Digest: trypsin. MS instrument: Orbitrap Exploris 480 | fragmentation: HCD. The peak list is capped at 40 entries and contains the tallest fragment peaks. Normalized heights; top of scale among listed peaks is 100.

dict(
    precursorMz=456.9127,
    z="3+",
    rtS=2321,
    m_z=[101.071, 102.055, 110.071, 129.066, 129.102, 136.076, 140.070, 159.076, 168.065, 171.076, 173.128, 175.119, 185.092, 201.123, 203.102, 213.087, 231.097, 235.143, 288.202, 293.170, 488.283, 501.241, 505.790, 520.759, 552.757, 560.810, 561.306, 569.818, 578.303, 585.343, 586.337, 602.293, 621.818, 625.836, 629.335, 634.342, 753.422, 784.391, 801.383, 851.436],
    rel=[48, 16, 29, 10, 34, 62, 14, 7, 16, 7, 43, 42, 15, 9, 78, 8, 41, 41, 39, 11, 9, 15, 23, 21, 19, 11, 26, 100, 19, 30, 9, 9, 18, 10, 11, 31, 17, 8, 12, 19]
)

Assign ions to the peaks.
175.119 [y1 +R] | 288.202 [y2 +I] | 488.283 [y4 +AE] | 293.170 [y5^2 +P] | 753.422 [y7 +PA] | 505.790 [y9^2 +TR] | 569.818 [y10^2 +Q] | 634.342 [y11^2 +E] | 231.097 [b2 +TE] | 784.391 [b7] | 560.810 [y10-18^2] | 561.306 [y10-17^2] | 213.087 [b2-18] | 203.102 [a2] | 101.071 [immonium Q] | 102.055 [immonium E]

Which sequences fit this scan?
TEQTRPAPAEIR, probability 99%